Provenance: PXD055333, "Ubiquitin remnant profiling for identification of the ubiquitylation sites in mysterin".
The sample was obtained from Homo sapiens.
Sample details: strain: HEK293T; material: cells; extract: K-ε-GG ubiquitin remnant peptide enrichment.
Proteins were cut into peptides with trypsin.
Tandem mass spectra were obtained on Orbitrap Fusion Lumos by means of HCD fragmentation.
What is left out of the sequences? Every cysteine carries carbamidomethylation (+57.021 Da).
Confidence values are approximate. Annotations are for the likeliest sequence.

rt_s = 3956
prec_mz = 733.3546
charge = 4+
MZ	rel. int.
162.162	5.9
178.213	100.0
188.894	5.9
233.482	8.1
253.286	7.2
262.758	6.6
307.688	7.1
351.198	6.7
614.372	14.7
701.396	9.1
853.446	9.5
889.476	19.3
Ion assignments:
y5: 614.372
y5^2: 307.688
y6: 701.396
y6^2: 351.198
y8: 889.476
Assignment: ELDGVEEK[+114.0429]HFSQAPCSLSTSPLQTR
Confidence: 60%
Not ruled out: none of these (40%)
Observed mass: 2929.389 Da